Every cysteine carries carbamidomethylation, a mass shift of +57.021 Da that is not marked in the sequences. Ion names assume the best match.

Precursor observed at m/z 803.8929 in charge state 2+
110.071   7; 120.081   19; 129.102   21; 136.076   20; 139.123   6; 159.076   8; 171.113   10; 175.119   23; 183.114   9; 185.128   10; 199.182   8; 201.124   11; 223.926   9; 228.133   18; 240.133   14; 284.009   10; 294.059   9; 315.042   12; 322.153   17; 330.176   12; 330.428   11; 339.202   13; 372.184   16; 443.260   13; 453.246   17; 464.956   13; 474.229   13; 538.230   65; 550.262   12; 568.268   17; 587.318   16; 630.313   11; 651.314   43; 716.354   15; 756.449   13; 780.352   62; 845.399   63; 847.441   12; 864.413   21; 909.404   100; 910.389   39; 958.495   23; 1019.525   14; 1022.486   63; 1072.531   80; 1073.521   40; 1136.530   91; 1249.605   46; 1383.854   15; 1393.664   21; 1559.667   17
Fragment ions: 175.119 y1 | 322.153 y2 | 538.230 y4 | 651.314 y5 | 780.352 y6 | 909.404 y7 | 1022.486 y8 | 1136.530 y9 | 1249.605 y10 | 1393.664 y12 | 474.229 y4-CH4SO | 587.318 y5-CH4SO | 716.354 y6-CH4SO | 845.399 y7-CH4SO | 1072.531 y9-CH4SO | 453.246 b6-H2O | 568.268 b7-NH3 | 183.114 int(SL-H2O) | 201.124 int(SL) | 228.133 int(LN)
Top hit: GGVGSLNLEELSEM(ox)R
Certainty: 0.99
Mods: oxidation on M14
Monoisotopic mass: 1605.7668 Da
Explained intensity: 63%
Bonds covered: 10 of 14
Protein match: Protein OS-9 (OS9, Q13438)
Precursor neutral mass: 1605.771 Da
Order taken from the database: G1-V3, G4-S5, S12-E13

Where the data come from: The analysed material came from Homo sapiens. The technique used to fragment the peptides was HCD.